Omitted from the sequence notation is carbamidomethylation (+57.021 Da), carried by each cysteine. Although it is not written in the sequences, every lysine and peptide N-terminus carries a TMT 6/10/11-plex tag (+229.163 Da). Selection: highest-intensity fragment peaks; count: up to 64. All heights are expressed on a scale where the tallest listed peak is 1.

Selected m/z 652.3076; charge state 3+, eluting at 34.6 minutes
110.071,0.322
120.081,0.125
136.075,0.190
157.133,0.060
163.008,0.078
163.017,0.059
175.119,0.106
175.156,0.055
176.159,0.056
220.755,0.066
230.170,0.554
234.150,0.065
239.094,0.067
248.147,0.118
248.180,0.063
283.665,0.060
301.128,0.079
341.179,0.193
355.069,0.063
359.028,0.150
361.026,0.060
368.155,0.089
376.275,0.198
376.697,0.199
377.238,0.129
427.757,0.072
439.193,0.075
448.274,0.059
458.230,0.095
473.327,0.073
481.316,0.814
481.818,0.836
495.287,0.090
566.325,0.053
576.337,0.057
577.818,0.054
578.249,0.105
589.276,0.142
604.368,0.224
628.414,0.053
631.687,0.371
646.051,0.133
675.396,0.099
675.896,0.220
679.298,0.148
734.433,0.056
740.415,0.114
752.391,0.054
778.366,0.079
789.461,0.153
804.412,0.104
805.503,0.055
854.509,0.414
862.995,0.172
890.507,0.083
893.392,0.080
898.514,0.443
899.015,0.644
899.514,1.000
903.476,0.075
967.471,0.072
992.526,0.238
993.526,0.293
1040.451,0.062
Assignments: H immonium 110.071, F immonium 120.081, Y immonium 136.075, y1 175.119, whole tag 230.170, b2^2 248.147, b3^2 283.665, b4^2 341.179, b5^2 376.697, b6^2 458.230, b2 495.287, b3 566.325, y4 578.249, b8^2 589.276, y5 679.298, b5 752.391, y6 778.366, y7 893.392, y8 1040.451
Assignment: QHAN(deam)AYFDVTGWCR
ID confidence: very high, 99%
Monoisotopic mass: 1953.8995 Da
Precursor mass error: +0.8 ppm
Matched intensity: 25%
Bond coverage: 10 of 13
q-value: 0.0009
Observed mass: 1953.901 Da

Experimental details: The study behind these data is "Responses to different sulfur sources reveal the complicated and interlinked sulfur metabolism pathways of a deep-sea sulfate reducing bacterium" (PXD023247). The sample originates from Oceanidesulfovibrio marinus. The sample: run type: fraction series; strain: CS1; material: cells. Proteolysis was carried out with trypsin. Note that the data were acquired on Q Exactive Plus with HCD fragmentation.